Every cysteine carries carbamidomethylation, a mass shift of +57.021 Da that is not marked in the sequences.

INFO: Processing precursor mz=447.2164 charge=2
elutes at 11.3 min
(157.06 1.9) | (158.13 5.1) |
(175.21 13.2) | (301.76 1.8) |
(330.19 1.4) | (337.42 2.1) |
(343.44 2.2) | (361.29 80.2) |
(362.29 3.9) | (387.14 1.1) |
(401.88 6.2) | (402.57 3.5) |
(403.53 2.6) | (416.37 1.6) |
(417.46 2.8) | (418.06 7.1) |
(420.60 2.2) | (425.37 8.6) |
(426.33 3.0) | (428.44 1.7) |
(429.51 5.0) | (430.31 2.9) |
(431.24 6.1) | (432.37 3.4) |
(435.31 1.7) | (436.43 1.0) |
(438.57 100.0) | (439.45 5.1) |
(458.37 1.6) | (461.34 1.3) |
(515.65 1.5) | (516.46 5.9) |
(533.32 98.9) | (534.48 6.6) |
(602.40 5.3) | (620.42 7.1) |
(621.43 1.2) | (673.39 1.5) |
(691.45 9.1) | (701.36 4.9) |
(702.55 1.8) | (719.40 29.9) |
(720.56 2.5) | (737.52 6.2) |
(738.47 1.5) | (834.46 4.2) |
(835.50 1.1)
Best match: RTCDSVR [98%]
Theoretical neutral mass: 892.4185 Da | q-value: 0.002 | Protein: Putative FAD-linked oxidoreductase like protein (BN1708_013952, A0A0G4LR07) | Location: 20-26 | Protein's organism: Verticillium longisporum | Precursor neutral mass: 892.418 Da | Residues the ladder does not order: T2-D4
Matched peaks:
m/z 158.13: y1-NH3+
m/z 175.21: y1+
m/z 361.29: y3+
m/z 362.29: y3+ 13C
m/z 438.57: precursor-H2O++
m/z 533.32: b4+
m/z 534.48: b4+ 13C
m/z 602.40: b5-H2O+
m/z 620.42: b5+
m/z 621.43: b5+ 13C
m/z 691.45: a6+
m/z 701.36: b6-H2O+
m/z 702.55: b6-H2O+ 13C
m/z 719.40: b6+
m/z 720.56: b6+ 13C
m/z 737.52: y6+
m/z 738.47: y6+ 13C

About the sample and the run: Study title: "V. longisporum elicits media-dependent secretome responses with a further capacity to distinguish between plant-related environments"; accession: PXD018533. Source species: Verticillium longisporum. Conditions of this sample: strain: Vl43; material: culture supernatant (exoproteome); medium: simulated xylem medium; time: 4 days in test medium after 4 days pre-culture. The proteins were cleaved with trypsin. How were the spectra acquired? On LTQ Orbitrap Velos, using CID. The fragment scans are low resolution (about ±0.5 m/z).